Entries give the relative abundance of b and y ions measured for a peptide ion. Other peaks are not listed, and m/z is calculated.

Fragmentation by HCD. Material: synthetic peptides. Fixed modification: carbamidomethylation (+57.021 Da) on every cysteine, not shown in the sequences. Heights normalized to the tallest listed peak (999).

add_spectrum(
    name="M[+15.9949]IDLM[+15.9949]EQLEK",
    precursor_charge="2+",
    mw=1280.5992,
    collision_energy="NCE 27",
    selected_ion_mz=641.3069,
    data=[(147.113, 120, "y1"), (261.127, 260, "b2"), (276.155, 130, "y2"), (376.154, 250, "b3"), (389.239, 120, "y3"), (397.192, 20, "y6++"), (453.734, 20, "y7++"), (489.238, 50, "b4"), (511.247, 20, "y8++"), (517.298, 80, "y4"), (567.789, 20, "y9++"), (636.273, 30, "b5"), (646.341, 150, "y5"), (765.316, 30, "b6"), (793.376, 240, "y6"), (893.374, 50, "b7"), (906.460, 240, "y7"), (1006.458, 40, "b8"), (1021.487, 999, "y8"), (1134.571, 80, "y9")]
)

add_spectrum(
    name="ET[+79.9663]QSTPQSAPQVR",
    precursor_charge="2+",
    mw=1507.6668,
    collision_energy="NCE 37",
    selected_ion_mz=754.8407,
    data=[(175.119, 60, "y1"), (274.187, 20, "y2"), (441.743, 60, "y8++"), (499.299, 250, "y4"), (570.336, 90, "y5"), (657.368, 170, "y6"), (785.426, 70, "y7"), (882.479, 999, "y8"), (983.527, 110, "y9"), (1070.559, 150, "y10")]
)

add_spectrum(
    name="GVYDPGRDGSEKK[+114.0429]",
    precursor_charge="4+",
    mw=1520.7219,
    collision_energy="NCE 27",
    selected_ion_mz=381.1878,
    data=[(157.097, 80, "b2"), (261.156, 70, "y1"), (363.188, 120, "y9+++"), (389.251, 20, "y2"), (467.241, 40, "y7++"), (495.752, 40, "y8++"), (544.278, 999, "y9++"), (601.792, 70, "y10++"), (662.347, 10, "y5")]
)

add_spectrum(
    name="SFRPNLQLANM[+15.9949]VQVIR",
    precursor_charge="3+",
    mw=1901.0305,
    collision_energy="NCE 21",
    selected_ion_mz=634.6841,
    data=[(175.119, 318, "y1"), (235.108, 45, "b2"), (288.203, 227, "y2"), (358.198, 136, "b6++"), (381.221, 91, "y6++"), (387.271, 272, "y3"), (391.209, 136, "b3"), (422.227, 726, "b7++"), (438.242, 409, "y7++"), (473.761, 272, "y8++"), (478.769, 999, "b8++"), (514.288, 590, "b9++"), (515.330, 545, "y4"), (530.303, 182, "y9++"), (571.309, 182, "b10++"), (602.305, 136, "b5"), (614.398, 590, "y5"), (644.827, 726, "b11++"), (694.361, 182, "b12++"), (715.389, 227, "b6"), (756.422, 45, "y13++"), (758.390, 136, "b13++"), (761.434, 227, "y6"), (807.925, 136, "b14++"), (834.472, 45, "y14++"), (843.447, 681, "b7"), (864.467, 91, "b15++"), (875.477, 818, "y7"), (946.514, 500, "y8"), (956.531, 318, "b8"), (1027.568, 227, "b9"), (1059.598, 227, "y9")]
)

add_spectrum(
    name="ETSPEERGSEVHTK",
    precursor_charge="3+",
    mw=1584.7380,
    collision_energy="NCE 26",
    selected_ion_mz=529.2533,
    data=[(147.113, 10, "y1"), (231.098, 40, "b2"), (248.160, 30, "y2"), (385.219, 10, "y3"), (457.246, 60, "y8++"), (484.288, 30, "y4"), (521.767, 150, "y9++"), (586.289, 190, "y10++"), (613.330, 20, "y5"), (634.815, 999, "y11++"), (678.331, 519, "y12++"), (728.855, 60, "y13++"), (757.384, 20, "y7")]
)

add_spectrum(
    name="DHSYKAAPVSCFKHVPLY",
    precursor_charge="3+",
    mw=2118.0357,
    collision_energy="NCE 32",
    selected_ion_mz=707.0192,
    data=[(182.081, 270, "y1"), (253.093, 999, "b2"), (295.165, 260, "y2"), (340.125, 300, "b3"), (351.664, 30, "b6++"), (387.182, 110, "b7++"), (392.218, 799, "y3"), (435.709, 160, "b8++"), (485.243, 130, "b9++"), (491.286, 70, "y4"), (503.188, 120, "b4"), (528.759, 40, "b10++"), (575.789, 30, "y9++"), (608.774, 50, "b11++"), (628.345, 40, "y5"), (631.283, 100, "b5"), (673.850, 90, "y11++"), (702.321, 130, "b6"), (746.356, 40, "b13++"), (773.358, 350, "b7"), (814.886, 70, "b14++"), (864.420, 390, "b15++"), (933.982, 50, "y16++"), (969.479, 140, "b9"), (1150.571, 80, "y9")]
)

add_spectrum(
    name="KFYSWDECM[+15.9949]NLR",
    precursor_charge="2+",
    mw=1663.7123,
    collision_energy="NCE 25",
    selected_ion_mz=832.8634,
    data=[(175.119, 190, "y1"), (276.171, 380, "b2"), (288.203, 40, "y2"), (402.246, 80, "y3"), (439.234, 290, "b3"), (526.266, 150, "b4"), (549.281, 70, "y4"), (570.234, 40, "y8++"), (613.750, 60, "y9++"), (695.282, 160, "y10++"), (709.312, 260, "y5"), (712.345, 250, "b5"), (768.816, 230, "y11++"), (827.372, 410, "b6"), (838.355, 529, "y6"), (953.382, 639, "y7"), (956.415, 160, "b7"), (1116.446, 40, "b8"), (1139.461, 490, "y8"), (1226.493, 779, "y9"), (1389.556, 999, "y10"), (1490.608, 70, "b11"), (1536.625, 480, "y11")]
)

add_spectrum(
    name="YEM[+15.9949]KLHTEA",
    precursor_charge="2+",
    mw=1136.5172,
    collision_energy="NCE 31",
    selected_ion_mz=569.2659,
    data=[(219.098, 80, "y2"), (293.113, 999, "b2"), (320.145, 250, "y3"), (409.697, 190, "b6++"), (423.213, 280, "y7++"), (440.149, 250, "b3"), (457.204, 649, "y4"), (460.221, 250, "b7++"), (487.734, 210, "y8++"), (524.742, 460, "b8++"), (568.244, 120, "b4"), (570.288, 270, "y5"), (681.328, 190, "b5"), (698.383, 450, "y6"), (818.387, 310, "b6"), (845.419, 729, "y7"), (919.434, 110, "b7"), (974.461, 320, "y8")]
)

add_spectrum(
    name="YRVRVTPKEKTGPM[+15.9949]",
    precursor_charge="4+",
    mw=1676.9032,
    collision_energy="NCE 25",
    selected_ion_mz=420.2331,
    data=[(166.053, 285, "y1"), (334.207, 285, "b8+++"), (377.221, 285, "b9+++"), (388.232, 571, "b6++"), (472.609, 428, "b12+++"), (500.806, 428, "b8++"), (504.960, 999, "b13+++"), (505.621, 143, "y13+++"), (678.313, 143, "y6")]
)

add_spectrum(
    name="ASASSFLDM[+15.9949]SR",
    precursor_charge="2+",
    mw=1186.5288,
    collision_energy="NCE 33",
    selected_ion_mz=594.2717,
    data=[(159.076, 599, "b2"), (175.119, 100, "y1"), (230.114, 60, "b3"), (262.151, 120, "y2"), (317.146, 130, "b4"), (319.152, 40, "y5++"), (392.687, 90, "y6++"), (404.178, 20, "b5"), (409.186, 330, "y3"), (436.203, 40, "y7++"), (479.719, 20, "y8++"), (524.213, 819, "y4"), (551.246, 10, "b6"), (637.297, 999, "y5"), (784.366, 689, "y6"), (871.398, 639, "y7"), (958.430, 599, "y8"), (1029.467, 210, "y9"), (1116.499, 30, "y10")]
)

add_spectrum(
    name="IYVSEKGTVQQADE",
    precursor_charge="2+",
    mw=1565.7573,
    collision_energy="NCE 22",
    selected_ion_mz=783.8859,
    data=[(148.060, 170, "y1"), (263.087, 420, "y2"), (277.155, 999, "b2"), (334.124, 350, "y3"), (376.223, 340, "b3"), (462.183, 410, "y4"), (463.255, 70, "b4"), (553.298, 90, "b10++"), (590.242, 440, "y5"), (592.298, 100, "b5"), (617.327, 490, "b11++"), (645.812, 200, "y12++"), (652.846, 470, "b12++"), (689.310, 100, "y6"), (710.359, 500, "b13++"), (720.393, 100, "b6"), (727.344, 70, "y13++"), (777.414, 40, "b7"), (790.358, 20, "y7"), (847.379, 90, "y8"), (878.462, 160, "b8"), (975.474, 90, "y9"), (977.530, 450, "b9"), (1104.517, 80, "y10"), (1105.589, 360, "b10"), (1191.549, 350, "y11"), (1233.647, 210, "b11"), (1290.617, 280, "y12"), (1304.684, 140, "b12"), (1419.711, 10, "b13"), (1453.681, 10, "y13")]
)

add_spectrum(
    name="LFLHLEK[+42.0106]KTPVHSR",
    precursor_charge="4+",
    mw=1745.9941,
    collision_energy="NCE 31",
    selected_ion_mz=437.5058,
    data=[(175.119, 60, "y1"), (200.109, 70, "y3++"), (261.160, 110, "b2"), (262.151, 100, "y2"), (298.169, 340, "y5++"), (332.198, 20, "y8+++"), (348.693, 110, "y6++"), (399.210, 370, "y3"), (412.741, 20, "y7++"), (458.593, 440, "y11+++"), (496.288, 140, "y12+++"), (497.793, 120, "y8++"), (498.278, 160, "y4"), (511.303, 100, "b4"), (545.311, 220, "y13+++"), (562.315, 70, "y9++"), (595.331, 999, "y5"), (618.857, 280, "y10++"), (687.386, 240, "y11++"), (696.379, 220, "y6"), (743.432, 50, "b12++"), (743.928, 20, "y12++"), (824.474, 80, "y7"), (994.579, 20, "y8"), (1123.622, 50, "y9")]
)